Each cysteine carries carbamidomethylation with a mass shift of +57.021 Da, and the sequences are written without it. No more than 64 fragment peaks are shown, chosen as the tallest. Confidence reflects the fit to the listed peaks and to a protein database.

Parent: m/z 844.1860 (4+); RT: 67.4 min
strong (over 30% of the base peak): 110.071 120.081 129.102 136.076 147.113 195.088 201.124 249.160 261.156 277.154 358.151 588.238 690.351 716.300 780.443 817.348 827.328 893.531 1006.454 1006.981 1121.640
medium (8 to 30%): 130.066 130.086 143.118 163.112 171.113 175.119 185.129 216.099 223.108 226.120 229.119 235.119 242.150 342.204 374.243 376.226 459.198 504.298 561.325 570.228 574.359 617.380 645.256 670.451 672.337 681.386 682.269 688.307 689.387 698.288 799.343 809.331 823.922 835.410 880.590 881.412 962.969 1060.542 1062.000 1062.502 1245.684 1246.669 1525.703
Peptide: IYPHGLVLLDLQSYDSDAQGKEEIDSLLNK, 90%
Modified residues: none | Molecular formula: C150H237N37O51 | Theoretical neutral mass: 3372.7089 Da | Explained intensity: 43% | Backbone bonds with an ion: 14 of 29 | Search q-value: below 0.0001 | Protein's organism: Oryctolagus cuniculus | Measured neutral mass: 3372.715 Da
Assignments: 147.113 y1, 261.156 y2, 374.243 y3, 574.359 y5, 689.387 y6, 1060.542 y9, 1245.684 y11, 823.922 y15^2, 962.969 y17^2, 277.154 b2, 681.386 b6, 780.443 b7, 893.531 b8, 1121.640 b10, 561.325 b10^2, 129.102 y1-H2O, 130.086 y1-NH3, 1062.000 y19-NH3^2, 249.160 a2, 342.204 int LLD, 504.298 int PHGLV, 617.380 int PHGLVL, 110.071 Imm-H, 136.076 Imm-Y, 1062.502 y19-NH3^2 M+1

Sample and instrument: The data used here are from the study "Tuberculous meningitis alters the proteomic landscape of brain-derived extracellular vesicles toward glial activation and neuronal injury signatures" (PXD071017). This one is from Oryctolagus cuniculus. Conditions of this sample: material: brain-derived extracellular vesicles. Digested with trypsin. Instrument of acquisition: Orbitrap Exploris 240.